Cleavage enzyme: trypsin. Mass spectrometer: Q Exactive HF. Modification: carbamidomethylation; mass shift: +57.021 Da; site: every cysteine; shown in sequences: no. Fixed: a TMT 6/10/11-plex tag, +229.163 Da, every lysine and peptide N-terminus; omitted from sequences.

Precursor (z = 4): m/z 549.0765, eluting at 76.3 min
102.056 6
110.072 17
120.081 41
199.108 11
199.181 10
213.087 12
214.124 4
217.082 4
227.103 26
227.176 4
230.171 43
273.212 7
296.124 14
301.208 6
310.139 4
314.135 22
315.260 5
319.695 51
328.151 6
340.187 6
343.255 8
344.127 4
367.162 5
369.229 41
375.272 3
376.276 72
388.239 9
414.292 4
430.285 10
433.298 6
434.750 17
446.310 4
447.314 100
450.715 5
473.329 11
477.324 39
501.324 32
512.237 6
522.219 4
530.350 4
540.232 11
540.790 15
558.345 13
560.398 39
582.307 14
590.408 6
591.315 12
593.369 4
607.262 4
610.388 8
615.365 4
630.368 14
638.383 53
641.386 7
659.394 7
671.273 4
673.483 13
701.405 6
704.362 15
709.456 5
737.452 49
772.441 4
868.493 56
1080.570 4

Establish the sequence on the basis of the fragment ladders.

For precursor m/z 549.0765 and charge 4+: neutral mass 2192.277 Da.

Reading from the C-terminal end, the y series starts at water plus a proton (19.018):
y1 376.276: +357.258 = K(+229.16)
y2 447.314: +71.038 = A
y3 560.398: +113.084 = L/I
y4 673.483: +113.085 = L/I
From the last y ion to the whole peptide (MH+): 1519.80 = a stretch of undetermined residues

b-ion series, N-terminus onward, starting at 1.007 (a proton):
b1 301.208: +300.201 = A with the terminal +229.16
b2 388.239: +87.031 = S
b3 501.324: +113.085 = L/I
b4 638.383: +137.059 = H
b5 737.452: +99.069 = V
b6 868.493: +131.041 = M
b8 1080.570: +212.077 = a gap that fits D + P (order open)

The complement of y 673.483 lies 440.24 from b 1080.570: a stretch of undetermined residues

Putting the steps together: ASLHVM(212.077 Da)(440.24 Da)LLAK. This is not a full sequence. Any L could be I.

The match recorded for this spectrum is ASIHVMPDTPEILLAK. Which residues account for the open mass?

Gap 212.077 -> PD (212.080)
Gap 440.24 -> TPEI (440.227)
Calculated mass 2192.264 Da; observed 2192.277 Da.

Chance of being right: 0.99
Ion assignments:
mz,ion
447.314,y2
376.276,y1
868.493,b6
638.383,b4
319.695,b4 2+
737.452,b5
230.171,intact tag
369.229,b5 2+
560.398,y3
501.324,b3
227.103,int(PE)
314.135,int(PDT)
434.750,b6 2+
110.072,imm(H)
540.790,b8 2+
704.362,b11 2+
296.124,int(PDT-H2O)
582.307,b9-H2O 2+
673.483,y4
591.315,b9 2+
213.087,int(PD)
473.329,a3
540.232,int(PDTPE)
199.108,int(TP)
430.285,y2-NH3
199.181,int(IL-CO)
388.239,b2
610.388,a4
273.212,a1
301.208,b1
102.056,imm(E)
328.151,int(TPE)
340.187,int(PEI)
709.456,a5
227.176,int(IL)
1080.570,b8
217.082,int(DT)
310.139,int(TPE-H2O)
344.127,int(MPD)